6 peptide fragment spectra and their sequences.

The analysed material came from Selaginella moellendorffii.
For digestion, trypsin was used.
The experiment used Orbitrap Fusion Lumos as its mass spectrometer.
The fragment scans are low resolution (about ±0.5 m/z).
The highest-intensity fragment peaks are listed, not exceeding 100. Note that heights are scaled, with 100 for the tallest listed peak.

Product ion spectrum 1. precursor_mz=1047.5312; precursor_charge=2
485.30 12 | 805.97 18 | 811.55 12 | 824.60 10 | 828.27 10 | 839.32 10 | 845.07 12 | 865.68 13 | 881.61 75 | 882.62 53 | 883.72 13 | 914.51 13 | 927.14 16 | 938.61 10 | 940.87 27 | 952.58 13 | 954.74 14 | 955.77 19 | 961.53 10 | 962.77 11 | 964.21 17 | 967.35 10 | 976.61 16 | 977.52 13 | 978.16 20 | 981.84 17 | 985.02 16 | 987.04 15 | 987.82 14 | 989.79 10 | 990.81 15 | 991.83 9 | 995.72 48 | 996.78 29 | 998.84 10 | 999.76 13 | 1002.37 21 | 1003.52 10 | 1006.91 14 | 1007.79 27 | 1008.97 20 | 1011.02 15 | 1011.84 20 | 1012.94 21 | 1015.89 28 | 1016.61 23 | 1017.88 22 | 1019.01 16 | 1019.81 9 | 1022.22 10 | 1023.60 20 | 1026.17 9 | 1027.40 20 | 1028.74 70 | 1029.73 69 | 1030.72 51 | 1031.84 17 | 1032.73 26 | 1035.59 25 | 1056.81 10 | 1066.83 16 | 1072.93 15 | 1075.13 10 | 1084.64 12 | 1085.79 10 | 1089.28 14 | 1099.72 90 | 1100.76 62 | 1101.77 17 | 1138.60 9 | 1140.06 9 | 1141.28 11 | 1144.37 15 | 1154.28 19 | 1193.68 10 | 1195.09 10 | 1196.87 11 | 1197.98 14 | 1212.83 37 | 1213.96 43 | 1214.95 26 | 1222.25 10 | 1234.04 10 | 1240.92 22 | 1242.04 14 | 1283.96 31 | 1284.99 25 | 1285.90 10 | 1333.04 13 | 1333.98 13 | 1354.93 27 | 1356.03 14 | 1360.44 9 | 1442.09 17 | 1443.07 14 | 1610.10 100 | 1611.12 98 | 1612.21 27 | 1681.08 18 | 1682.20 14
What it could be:
* ITAQAPASAAIAFGSEM[+15.9949]SGGIK 0.99
Monoisotopic mass: 2093.0463 Da
Backbone bonds with an ion: 11 of 21
Annotation:
1610.10,y17+
1611.12,y17+ iso1
1099.72,y11+
881.61,y9+
1028.74,y10+
1100.76,y11+ iso1
995.72,b11+
1213.96,b13+
1212.83,y12+
1283.96,y13+
996.78,b11+ iso1
940.87,y20++
1354.93,y14+
1214.95,b13+ iso1
1284.99,y13+ iso1
1681.08,y18+
1442.09,y15+
1066.83,b12+
1443.07,y15+ iso1
1356.03,y14+ iso1
1682.20,y18+ iso1
865.68,b10-NH3+
811.55,b9+
1196.87,b13-NH3+
824.60,y8+

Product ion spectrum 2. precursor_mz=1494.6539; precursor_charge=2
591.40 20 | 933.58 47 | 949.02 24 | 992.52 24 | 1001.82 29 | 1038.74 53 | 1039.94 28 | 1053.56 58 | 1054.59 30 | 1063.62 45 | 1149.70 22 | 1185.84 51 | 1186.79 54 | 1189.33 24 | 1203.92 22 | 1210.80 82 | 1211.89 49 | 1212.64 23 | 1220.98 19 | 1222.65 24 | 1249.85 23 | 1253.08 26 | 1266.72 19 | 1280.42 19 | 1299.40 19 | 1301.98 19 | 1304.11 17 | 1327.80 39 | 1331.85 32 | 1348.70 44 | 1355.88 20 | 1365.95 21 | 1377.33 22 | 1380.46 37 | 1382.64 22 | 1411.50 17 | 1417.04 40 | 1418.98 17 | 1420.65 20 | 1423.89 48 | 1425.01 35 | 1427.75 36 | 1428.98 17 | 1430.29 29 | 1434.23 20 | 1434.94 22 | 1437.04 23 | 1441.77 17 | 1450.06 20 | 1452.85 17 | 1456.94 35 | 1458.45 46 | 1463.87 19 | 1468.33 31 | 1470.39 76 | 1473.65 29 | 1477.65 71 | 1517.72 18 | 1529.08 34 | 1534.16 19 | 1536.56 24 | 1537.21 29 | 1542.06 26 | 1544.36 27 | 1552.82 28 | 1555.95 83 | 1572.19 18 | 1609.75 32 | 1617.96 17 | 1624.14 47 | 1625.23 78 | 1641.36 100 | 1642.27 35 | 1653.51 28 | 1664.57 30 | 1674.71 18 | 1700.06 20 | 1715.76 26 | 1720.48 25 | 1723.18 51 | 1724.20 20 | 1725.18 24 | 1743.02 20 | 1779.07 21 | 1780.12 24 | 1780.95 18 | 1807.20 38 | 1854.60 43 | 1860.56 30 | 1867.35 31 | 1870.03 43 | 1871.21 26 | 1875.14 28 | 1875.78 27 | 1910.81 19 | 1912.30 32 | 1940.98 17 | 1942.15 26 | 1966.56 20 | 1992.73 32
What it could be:
* GLLEDEDEFAM[+15.9949]VAENVFDELDADNSGK 0.90
Monoisotopic mass: 2987.2866 Da
Backbone bonds with an ion: 9 of 26
Species: Selaginella moellendorffii
Annotation:
1210.80,y11+
1723.18,y16+
1211.89,y11+ iso1
1423.89,y13+
1624.14,y15+
1063.62,y10+
1870.03,y17+
1425.01,y13+ iso1
1552.82,y14+
1871.21,y17+ iso1
1780.12,b16+ iso1
1437.04,b13+
1779.07,b16+
1365.95,b12+
591.40,y6+
1724.20,y16+ iso1
1266.72,b11+
1940.98,y18+
1418.98,b13-H2O+

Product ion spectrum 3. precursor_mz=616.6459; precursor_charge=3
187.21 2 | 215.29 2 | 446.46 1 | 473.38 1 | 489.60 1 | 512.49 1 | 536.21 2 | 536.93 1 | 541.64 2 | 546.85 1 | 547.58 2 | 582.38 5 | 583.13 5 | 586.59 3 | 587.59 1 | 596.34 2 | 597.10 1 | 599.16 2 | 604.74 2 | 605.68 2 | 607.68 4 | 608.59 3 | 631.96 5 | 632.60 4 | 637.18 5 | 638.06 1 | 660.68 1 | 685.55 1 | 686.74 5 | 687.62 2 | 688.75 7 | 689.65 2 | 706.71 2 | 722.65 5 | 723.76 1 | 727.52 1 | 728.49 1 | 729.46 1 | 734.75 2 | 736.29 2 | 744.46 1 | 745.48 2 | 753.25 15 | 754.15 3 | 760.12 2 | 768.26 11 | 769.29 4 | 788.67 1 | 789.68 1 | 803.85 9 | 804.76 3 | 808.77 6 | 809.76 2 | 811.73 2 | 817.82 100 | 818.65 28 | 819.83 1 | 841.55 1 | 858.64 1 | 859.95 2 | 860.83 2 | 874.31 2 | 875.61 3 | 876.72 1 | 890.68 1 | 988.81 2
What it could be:
* TLEELVADGDSSLENKK 0.99
Monoisotopic mass: 1846.9160 Da
Backbone bonds with an ion: 5 of 16
Annotation:
817.82,y15++
753.25,y14++
582.38,y11++
631.96,y12++
583.13,y16+++
187.21,a2+

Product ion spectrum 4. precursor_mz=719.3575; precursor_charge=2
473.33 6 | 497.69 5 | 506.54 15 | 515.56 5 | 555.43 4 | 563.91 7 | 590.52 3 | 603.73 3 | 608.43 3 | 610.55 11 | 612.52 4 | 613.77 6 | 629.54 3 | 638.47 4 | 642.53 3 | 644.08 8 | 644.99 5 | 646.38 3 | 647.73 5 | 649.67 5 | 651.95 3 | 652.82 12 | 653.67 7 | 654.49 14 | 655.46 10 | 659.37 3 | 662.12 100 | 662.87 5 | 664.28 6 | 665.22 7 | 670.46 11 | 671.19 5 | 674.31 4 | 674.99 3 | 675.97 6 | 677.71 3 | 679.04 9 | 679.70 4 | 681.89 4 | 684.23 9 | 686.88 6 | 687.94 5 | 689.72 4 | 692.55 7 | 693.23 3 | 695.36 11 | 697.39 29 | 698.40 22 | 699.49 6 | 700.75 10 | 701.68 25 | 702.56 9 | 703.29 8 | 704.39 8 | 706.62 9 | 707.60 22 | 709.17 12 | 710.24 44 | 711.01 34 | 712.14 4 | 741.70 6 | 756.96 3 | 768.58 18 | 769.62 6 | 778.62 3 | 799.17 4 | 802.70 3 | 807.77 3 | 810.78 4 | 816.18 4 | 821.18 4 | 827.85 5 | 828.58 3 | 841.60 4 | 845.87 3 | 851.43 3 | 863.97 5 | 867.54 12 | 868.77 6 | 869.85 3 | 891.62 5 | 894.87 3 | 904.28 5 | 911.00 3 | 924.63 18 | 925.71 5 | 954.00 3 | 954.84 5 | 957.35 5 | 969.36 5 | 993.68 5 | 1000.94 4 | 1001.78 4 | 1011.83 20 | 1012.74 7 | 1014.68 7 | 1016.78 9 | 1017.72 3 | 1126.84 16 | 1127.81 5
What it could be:
* DPVDGSVASHQGIR 0.99
Monoisotopic mass: 1436.7008 Da
Backbone bonds with an ion: 7 of 13
Annotation:
662.12,y13++
710.24,parent-H2O++
697.39,y6+
1011.83,y10+
768.58,y7+
1126.84,y11+
506.54,y10++
867.54,y8+
670.46,b7+
610.55,y5+
1012.74,y10+ iso1
769.62,y7+ iso1
1127.81,y11+ iso1
993.68,y10-H2O+
828.58,b9+

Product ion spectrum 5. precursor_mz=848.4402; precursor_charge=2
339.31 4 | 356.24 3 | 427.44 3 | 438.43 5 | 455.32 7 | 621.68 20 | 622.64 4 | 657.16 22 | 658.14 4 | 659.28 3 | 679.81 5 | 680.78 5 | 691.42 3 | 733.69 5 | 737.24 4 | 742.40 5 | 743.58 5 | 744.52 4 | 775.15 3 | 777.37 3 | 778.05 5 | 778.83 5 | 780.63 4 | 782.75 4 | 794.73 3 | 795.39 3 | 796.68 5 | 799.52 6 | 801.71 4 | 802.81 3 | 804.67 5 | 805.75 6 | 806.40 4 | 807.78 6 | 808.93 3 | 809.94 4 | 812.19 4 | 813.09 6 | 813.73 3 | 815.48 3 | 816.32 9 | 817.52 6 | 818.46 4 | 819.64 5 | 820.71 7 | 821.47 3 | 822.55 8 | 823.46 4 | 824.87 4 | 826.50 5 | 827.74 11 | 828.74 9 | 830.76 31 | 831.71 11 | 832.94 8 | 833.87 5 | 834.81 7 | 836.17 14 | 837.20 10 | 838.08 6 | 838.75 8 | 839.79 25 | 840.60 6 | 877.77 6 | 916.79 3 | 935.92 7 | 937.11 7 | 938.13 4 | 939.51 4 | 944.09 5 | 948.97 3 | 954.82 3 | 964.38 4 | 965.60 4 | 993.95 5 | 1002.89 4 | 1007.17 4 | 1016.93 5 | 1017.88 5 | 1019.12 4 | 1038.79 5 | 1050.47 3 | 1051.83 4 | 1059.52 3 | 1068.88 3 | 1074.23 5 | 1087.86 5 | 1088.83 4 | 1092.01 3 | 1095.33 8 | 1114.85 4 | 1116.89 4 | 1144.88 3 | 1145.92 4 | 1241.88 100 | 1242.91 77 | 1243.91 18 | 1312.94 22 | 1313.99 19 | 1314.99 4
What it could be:
* VNGIAPGPIADTAGWEK 0.90
Monoisotopic mass: 1694.8628 Da
Backbone bonds with an ion: 4 of 16
Annotation:
1241.88,y12+
1242.91,y12+ iso1
839.79,parent-H2O++
1312.94,y13+
657.16,y13++
621.68,y12++
1313.99,y13+ iso1
455.32,b5+
819.64,b9+
438.43,b5-NH3+
801.71,b9-H2O+
427.44,a5+
691.42,y6+

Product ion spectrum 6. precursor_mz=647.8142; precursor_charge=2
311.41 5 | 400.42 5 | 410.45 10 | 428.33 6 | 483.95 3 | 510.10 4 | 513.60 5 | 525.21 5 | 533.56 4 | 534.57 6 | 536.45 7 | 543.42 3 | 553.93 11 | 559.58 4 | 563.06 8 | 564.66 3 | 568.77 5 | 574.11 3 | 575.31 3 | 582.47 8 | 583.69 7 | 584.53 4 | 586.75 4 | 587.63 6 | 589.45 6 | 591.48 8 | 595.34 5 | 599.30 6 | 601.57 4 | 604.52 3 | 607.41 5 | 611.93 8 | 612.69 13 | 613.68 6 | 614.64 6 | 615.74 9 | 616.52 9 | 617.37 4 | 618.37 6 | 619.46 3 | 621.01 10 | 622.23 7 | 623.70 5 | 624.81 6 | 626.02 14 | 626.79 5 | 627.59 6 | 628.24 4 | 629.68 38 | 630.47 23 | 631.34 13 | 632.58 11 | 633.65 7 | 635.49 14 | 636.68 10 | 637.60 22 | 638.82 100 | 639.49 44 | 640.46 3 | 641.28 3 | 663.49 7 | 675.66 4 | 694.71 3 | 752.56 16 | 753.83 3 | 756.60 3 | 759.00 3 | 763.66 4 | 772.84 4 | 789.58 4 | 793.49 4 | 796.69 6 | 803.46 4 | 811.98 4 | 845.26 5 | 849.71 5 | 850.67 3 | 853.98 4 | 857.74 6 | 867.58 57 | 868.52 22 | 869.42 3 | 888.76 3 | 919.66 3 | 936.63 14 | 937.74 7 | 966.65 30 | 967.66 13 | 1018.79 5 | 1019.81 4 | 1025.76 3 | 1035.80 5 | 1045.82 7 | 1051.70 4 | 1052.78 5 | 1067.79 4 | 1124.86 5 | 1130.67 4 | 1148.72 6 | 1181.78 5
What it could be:
* LGGTVDDTEM[+15.9949]IK 0.99
Monoisotopic mass: 1293.6122 Da
Backbone bonds with an ion: 8 of 11
Annotation:
638.82,parent-H2O++
867.58,y7+
966.65,y8+
868.52,y7+ iso1
637.60,y5+
752.56,y6+
967.66,y8+ iso1
553.93,y10-H2O++
410.45,b5-H2O+
582.47,y11-H2O++
563.06,y10++
536.45,y4+
1148.72,b11+
428.33,b5+
400.42,a5+
1181.78,y11+
311.41,b4-H2O+
1130.67,b11-H2O+
543.42,b6+